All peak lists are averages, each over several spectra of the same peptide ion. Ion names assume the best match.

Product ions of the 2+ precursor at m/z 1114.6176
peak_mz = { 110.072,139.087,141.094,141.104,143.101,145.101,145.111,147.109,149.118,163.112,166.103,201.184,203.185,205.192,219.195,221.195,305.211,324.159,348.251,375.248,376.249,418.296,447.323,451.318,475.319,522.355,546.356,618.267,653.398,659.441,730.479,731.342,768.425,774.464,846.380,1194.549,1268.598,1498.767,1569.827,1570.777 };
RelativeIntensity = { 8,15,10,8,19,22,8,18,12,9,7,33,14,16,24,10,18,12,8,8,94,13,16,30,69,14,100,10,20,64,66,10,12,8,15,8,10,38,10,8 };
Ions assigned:
| m/z | ion |
|---|---|
| 451.318 | y1 +K[+304.2054] |
| 522.355 | y2 +A |
| 653.398 | y3 +M |
| 768.425 | y4 +D |
| 1498.767 | y10 |
| 376.249 | b1 +[+304.2054]-A |
| 475.319 | b2 +V |
| 546.356 | b3 +A |
| 659.441 | b4 +I |
| 730.479 | b5 +A |
| 348.251 | a1 |
| 447.323 | a2 |
| 324.159 | internal-PPE |
| 618.267 | internal-PPEMY |
| 731.342 | internal-PPEMYI |
| 305.211 | whole tag |
Likeliest peptide: [+304.2054]-AVAIAPPEMYIDMAK[+304.2054], 99%
Modifications: an iTRAQ 8-plex tag on the N-terminus and an iTRAQ 8-plex tag on K15 | Elemental formula: C87[13C]14H166N22[15N]2O27S2 | Bonds covered: 9 of 14

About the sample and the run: Source species: Escherichia coli. Fragmentation technique: HCD.